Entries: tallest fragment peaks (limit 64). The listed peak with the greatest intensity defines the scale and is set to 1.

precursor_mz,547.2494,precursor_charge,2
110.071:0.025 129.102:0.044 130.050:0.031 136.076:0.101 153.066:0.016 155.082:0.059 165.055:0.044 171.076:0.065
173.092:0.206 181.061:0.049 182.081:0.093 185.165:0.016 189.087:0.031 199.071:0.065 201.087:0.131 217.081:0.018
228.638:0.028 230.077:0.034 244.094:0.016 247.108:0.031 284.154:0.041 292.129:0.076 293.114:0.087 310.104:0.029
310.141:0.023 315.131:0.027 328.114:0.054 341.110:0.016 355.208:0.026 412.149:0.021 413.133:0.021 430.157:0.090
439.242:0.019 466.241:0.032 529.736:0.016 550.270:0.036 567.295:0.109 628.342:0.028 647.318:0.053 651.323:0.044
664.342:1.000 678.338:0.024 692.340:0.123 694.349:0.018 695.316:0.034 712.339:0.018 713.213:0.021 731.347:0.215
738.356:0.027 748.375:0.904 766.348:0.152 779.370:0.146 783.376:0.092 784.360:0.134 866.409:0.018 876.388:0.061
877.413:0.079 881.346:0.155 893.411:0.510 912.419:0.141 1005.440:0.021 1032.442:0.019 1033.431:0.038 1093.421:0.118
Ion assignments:
y1+	182.08
y2+	310.14
y3+	466.24
y4+	567.30
y5+	664.34
y6+	779.37
y7+	893.41
b2+	201.09
b3+	315.13
b4+	430.16
b7+	784.36
b8+	912.42
y2-H2O+	292.13
y2-NH3+	293.11
y5-NH3+	647.32
y7-NH3+	876.39
b4-H2O+	412.15
b4-NH3+	413.13
b7-H2O+	766.35
a2+	173.09
int(ND)	230.08
int(EN)	244.09
int(PTR)	355.21
imm(Y)	136.08
Leading candidate: AENDPTRQY [99%]
Modifications: none
Molecular formula: C45H68N14O18
Calculated mass: 1092.4836 Da
Error: +0.6 ppm
Share of listed intensity explained: 55%
Bonds covered: 7 of 8
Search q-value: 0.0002
Organism: Homo sapiens
Measured neutral mass: 1092.484 Da
Order not shown by the fragments: A1-E2

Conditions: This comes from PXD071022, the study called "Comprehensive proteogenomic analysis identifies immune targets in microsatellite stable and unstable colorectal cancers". Taxonomy: Homo sapiens. Conditions of this sample: material: primary tumor tissue (colon); clinical group: colorectal signet ring cell carcinoma; extract: HLA class I peptides (W6/32 immunoprecipitation). Enzyme field: none; sample not digested. The instrument was Orbitrap Ascend.